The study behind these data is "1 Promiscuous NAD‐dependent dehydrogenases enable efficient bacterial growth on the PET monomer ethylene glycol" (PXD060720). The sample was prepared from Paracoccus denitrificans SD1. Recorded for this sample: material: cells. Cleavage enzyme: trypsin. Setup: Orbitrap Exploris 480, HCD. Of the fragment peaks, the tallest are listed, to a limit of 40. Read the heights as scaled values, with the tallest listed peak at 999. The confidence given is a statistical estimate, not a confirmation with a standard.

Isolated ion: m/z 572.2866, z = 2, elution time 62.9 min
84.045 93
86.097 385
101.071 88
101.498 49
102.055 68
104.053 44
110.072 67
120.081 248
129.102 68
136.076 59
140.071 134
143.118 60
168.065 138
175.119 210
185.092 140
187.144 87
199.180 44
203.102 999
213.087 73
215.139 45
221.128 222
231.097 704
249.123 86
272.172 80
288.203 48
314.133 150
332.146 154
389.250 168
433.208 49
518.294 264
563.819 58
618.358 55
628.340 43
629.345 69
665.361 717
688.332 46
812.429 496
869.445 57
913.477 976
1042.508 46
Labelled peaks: 175.119 [y1], 288.203 [y2], 389.250 [y3], 518.294 [y4], 665.361 [y5], 812.429 [y6], 913.477 [y7], 231.097 [b2], 332.146 [b3], 213.087 [b2-H2O], 314.133 [b3-H2O], 203.102 [a2], 187.144 [int(TL-CO)], 215.139 [int(TL)], 221.128 [int(TF-CO)], 249.123 [int(TF)], 84.045 [Imm-E-H2O], 86.097 [Imm-L/I], 102.055 [Imm-E], 120.081 [Imm-F]
Putative IDs:
* TETFFETLR (confidence 0.99)
Mods: none
Precursor mass error: -1.9 ppm
Protein: Aminopyrimidine aminohydrolase (Pden_3673, A1B896)
Residues: 2-10
Neutral mass: 1142.559 Da